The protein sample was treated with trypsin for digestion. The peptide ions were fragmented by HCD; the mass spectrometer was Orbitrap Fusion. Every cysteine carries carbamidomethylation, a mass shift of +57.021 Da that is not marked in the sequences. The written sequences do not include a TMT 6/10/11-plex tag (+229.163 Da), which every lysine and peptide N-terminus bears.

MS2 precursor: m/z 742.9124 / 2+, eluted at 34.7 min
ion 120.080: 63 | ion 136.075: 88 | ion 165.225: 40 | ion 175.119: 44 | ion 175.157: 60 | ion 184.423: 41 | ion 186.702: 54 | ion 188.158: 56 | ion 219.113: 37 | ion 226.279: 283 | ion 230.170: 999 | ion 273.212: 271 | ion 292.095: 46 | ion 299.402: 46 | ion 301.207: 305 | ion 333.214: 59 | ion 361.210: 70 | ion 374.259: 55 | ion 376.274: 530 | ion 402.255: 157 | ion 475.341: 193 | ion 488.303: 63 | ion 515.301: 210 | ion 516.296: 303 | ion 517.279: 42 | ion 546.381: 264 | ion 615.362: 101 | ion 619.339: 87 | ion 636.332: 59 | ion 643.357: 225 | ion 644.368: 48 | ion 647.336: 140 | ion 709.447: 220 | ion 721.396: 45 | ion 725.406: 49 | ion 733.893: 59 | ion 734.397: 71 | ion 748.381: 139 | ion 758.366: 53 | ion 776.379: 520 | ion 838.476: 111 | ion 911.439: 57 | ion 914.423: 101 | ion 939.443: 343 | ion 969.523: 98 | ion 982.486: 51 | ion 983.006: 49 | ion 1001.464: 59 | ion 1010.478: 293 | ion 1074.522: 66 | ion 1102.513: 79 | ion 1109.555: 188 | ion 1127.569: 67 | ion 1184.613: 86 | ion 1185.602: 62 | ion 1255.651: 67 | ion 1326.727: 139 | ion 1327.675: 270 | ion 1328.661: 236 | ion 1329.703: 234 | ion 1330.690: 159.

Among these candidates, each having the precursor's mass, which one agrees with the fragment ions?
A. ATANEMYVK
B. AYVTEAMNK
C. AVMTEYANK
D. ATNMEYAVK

The answer is ATNMEYAVK, option D. Ion matches (b and y): 7 for A, 4 for B, 4 for C and 15 for D.

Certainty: confident, 99%
Assigned peaks:
136.08  imm Y
230.17  intact tag
273.21  a1
301.21  b1
374.26  a2
376.27  y1
402.26  b2
475.34  y2
488.30  a3
516.30  b3
546.38  y3
619.34  a4
647.34  b4
709.45  y4
734.40  prec-NH3 2+
748.38  a5
758.37  b5-H2O
776.38  b5
838.48  y5
939.44  b6
969.52  y6
982.49  a7
1010.48  b7
1109.56  b8
1184.61  y8